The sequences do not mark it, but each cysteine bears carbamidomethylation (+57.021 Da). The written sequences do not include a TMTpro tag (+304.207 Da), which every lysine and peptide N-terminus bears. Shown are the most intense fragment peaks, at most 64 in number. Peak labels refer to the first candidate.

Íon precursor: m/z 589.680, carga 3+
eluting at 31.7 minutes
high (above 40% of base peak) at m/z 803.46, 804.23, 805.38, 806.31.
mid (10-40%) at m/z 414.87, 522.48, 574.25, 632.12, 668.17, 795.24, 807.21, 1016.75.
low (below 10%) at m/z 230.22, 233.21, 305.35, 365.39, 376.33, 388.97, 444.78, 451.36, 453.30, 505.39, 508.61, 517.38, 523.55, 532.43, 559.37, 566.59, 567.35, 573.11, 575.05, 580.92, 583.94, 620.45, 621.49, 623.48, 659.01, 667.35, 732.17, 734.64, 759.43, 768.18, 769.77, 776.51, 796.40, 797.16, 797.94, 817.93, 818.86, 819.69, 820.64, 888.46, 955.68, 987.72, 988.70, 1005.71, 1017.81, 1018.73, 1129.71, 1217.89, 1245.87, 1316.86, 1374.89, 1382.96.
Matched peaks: 376.33 -> b1, 451.36 -> y1, 453.30 -> b5²⁺, 517.38 -> b6²⁺, 522.48 -> y2, 523.55 -> y2 M+1, 574.25 -> b7²⁺ or y7²⁺, 620.45 -> b3, 632.12 -> y8²⁺, 659.01 -> b9²⁺, 734.64 -> y4, 776.51 -> b4, 1316.86 -> b9
Best candidate: AEDREQLVAK
Est. probability: 99%
Modifications: only the fixed ones
Monoisotopic mass: 1766.0183 Da
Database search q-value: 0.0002
Protein's organism: Homo sapiens

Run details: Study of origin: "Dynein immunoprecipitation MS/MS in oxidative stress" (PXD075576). The sample under study is from Homo sapiens. Digestion protease: trypsin. MS2 spectra: HCD, acquired on Orbitrap Eclipse. Fragment m/z values are accurate only to about 0.5.